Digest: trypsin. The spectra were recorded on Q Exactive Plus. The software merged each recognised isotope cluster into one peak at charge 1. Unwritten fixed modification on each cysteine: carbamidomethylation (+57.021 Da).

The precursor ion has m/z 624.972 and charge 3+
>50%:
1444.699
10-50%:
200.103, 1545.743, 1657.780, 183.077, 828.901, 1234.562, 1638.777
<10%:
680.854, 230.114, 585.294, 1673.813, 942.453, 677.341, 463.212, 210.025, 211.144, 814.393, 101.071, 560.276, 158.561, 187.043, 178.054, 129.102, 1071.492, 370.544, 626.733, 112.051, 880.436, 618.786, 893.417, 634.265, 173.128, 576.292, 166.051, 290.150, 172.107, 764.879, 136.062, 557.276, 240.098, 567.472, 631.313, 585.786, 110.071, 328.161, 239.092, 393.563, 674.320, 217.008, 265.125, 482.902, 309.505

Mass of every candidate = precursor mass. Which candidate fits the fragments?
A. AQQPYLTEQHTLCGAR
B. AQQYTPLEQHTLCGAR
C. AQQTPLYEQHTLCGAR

Best fit: C

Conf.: secure
What each peak is:
101.071  imm. Q
110.071  imm. H
172.107  a2
183.077  b2-NH3
200.103  b2
211.144  internal-PL
230.114  internal-QT
328.161  b3
463.212  y4
576.292  y5
631.313  internal-PLYEQ
674.320  y11(2+)
677.341  y6
814.393  y7
828.901  y14-NH3(2+)
942.453  y8
1071.492  y9
1234.562  y10
1444.699  y12
1545.743  y13
1673.813  y14